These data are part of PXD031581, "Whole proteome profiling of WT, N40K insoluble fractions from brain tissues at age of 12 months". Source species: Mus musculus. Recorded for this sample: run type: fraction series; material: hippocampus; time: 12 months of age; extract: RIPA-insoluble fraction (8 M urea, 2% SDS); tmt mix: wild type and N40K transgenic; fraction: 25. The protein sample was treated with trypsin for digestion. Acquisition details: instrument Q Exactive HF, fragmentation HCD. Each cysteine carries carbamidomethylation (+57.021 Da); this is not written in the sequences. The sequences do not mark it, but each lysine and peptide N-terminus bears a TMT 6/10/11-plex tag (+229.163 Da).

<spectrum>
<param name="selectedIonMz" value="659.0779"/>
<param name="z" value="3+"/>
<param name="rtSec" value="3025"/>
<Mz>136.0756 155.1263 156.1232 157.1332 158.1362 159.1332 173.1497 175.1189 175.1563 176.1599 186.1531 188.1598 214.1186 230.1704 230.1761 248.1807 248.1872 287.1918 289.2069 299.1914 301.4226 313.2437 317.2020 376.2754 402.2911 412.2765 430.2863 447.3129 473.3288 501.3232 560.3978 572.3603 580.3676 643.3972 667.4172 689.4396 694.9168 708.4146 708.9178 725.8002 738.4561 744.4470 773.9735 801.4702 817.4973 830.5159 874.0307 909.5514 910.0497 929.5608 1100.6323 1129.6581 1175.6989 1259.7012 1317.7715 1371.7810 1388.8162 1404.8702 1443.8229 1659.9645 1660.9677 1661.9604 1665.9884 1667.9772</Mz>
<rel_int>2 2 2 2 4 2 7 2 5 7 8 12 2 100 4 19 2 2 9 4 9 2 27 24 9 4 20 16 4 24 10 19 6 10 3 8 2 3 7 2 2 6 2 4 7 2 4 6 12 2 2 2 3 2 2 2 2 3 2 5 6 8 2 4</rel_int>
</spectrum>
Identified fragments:
376.28,y1
447.31,y2
560.40,y3
689.44,y4
817.50,y5
317.20,b1
430.29,b2
501.32,b3
572.36,b4
643.40,b5
744.45,b6
801.47,b7
708.41,b10²⁺
412.28,b2-H2O
289.21,a1
402.29,a2
473.33,a3
214.12,internal AAA
230.17,whole tag
Proposed sequence: SLAAATGKQELAK
Estimated confidence: very high, 99%
Chemical formula: C79[13C]12H158N19[15N]3O25
Calculated monoisotopic mass: 1974.2082 Da
Intensity explained: 62%
Backbone bonds with an ion: 12 of 12
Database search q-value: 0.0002
Taxon: Mus musculus
Residues the ladder does not order: none